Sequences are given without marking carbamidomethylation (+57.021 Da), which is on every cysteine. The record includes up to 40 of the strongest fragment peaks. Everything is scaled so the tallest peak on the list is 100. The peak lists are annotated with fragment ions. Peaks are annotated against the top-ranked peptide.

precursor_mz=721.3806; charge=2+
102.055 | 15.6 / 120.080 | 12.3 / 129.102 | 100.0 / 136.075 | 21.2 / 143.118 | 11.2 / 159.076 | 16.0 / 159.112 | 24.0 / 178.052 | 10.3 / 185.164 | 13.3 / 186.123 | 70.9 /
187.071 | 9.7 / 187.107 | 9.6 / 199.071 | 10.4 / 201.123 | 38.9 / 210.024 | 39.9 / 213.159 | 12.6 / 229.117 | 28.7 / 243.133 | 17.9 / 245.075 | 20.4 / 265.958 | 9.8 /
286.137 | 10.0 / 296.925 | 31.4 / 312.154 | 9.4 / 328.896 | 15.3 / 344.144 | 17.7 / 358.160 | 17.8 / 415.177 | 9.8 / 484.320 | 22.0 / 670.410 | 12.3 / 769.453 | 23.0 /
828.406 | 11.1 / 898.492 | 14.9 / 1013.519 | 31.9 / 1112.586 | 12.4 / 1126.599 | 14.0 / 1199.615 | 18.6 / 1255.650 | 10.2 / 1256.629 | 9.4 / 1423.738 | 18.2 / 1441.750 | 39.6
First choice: none found
Measured neutral mass: 1440.747 Da

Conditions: Taxonomy: Homo sapiens. Sample conditions: material: eccrine sweat; clinical group: healthy. Enzyme used for proteolysis: trypsin. Instrument = Q Exactive Plus. The peak lists were processed by MaxQuant, which moves fragments of known charge to their 1+ m/z.